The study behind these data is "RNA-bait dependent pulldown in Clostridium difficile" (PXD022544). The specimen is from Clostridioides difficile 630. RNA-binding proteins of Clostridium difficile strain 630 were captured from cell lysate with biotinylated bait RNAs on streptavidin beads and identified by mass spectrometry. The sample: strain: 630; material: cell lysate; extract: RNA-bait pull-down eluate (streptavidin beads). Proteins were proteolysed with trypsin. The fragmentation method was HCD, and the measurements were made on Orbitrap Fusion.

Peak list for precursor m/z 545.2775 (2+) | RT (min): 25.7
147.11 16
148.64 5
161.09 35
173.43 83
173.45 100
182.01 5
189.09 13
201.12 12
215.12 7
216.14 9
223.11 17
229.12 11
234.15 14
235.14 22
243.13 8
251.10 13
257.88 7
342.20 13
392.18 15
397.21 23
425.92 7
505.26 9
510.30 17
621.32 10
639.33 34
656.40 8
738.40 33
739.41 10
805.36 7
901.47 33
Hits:
1. TSYVELYSK	99%
Modified residues: none
Formula: C50H76N10O17
Calculated monoisotopic mass: 1088.5390 Da
Mass error: +1.3 ppm
Bonds covered: 7 of 8
From protein: Copper transporter (CD630_12160, Q18B78)
Position in protein: 238-246
Order not shown by the fragments: T1-S2
Peak annotations:
147.11 y1+
161.09 a2+
189.09 b2+
216.14 y2-H2O+
234.15 y2+
342.20 VEL internal
392.18 YVE internal
397.21 y3+
505.26 YVEL internal
510.30 y4+
621.32 y5-H2O+
639.33 y5+
738.40 y6+
901.47 y7+